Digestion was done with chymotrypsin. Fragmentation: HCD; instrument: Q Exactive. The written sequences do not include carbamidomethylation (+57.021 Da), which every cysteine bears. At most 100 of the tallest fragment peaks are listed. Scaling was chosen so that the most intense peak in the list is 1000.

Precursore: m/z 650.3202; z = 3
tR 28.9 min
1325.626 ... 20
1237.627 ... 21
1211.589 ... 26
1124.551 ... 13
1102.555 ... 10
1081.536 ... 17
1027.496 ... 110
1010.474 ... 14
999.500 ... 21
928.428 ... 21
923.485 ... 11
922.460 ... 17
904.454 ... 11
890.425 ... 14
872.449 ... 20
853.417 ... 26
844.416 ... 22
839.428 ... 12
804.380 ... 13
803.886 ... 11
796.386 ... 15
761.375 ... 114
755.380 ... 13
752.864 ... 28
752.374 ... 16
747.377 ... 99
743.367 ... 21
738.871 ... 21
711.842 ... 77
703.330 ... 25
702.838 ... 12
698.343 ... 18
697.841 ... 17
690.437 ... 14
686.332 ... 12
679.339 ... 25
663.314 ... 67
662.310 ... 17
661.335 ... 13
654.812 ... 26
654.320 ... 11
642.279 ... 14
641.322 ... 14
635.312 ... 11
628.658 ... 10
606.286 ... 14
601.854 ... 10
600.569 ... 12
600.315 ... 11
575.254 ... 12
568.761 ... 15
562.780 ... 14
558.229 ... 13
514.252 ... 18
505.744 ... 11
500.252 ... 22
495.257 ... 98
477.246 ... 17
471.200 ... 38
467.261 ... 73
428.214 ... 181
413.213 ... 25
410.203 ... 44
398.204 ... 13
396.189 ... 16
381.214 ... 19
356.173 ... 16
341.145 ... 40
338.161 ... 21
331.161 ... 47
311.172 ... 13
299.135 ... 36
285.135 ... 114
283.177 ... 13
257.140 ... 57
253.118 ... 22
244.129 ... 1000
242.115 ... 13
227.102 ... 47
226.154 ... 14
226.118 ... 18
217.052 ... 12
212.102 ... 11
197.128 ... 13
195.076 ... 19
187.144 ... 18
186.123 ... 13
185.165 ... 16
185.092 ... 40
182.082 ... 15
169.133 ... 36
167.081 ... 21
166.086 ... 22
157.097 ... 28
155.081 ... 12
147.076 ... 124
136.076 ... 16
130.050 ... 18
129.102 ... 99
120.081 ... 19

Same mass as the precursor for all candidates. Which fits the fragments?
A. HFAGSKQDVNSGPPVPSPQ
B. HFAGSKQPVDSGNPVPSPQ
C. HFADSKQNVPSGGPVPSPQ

Answer: C (HFADSKQNVPSGGPVPSPQ). The b and y ion matches total 11 for A, 13 for B and 22 for C.

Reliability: 99%
Interpreted peaks:
immonium F	120.081
y1-NH3	130.050
y1	147.076
internal GP	155.081
internal PS-CO	157.097
internal PS-H2O	167.081
internal VP-CO	169.133
internal PS	185.092
internal VP	197.128
internal GGP	212.102
y2-H2O	226.118
y2-NH3	227.102
internal PSG	242.115
y2	244.129
a2	257.140
b2	285.135
internal PSGG	299.135
internal NVP	311.172
y3	331.161
b3-H2O	338.161
b3	356.173
internal PVPS	381.214
internal PSGGP	396.189
internal NVPS	398.204
y4-H2O	410.203
y4	428.214
b4	471.200
internal PSGGPV	495.257
b9-NH3^2	505.744
b9^2	514.252
b5	558.229
b10^2	562.780
b11^2	606.286
b13^2	663.314
b6	686.332
b14-H2O^2	702.838
b14-NH3^2	703.330
b14^2	711.842
b15-H2O^2	752.374
b15-NH3^2	752.864
b15^2	761.375
b17-H2O^2	844.416
b17^2	853.417
y10-H2O	904.454
y10	922.460
b8	928.428
a9	999.500
b9-NH3	1010.474
b9	1027.496
b10	1124.551
b11	1211.589
b13	1325.626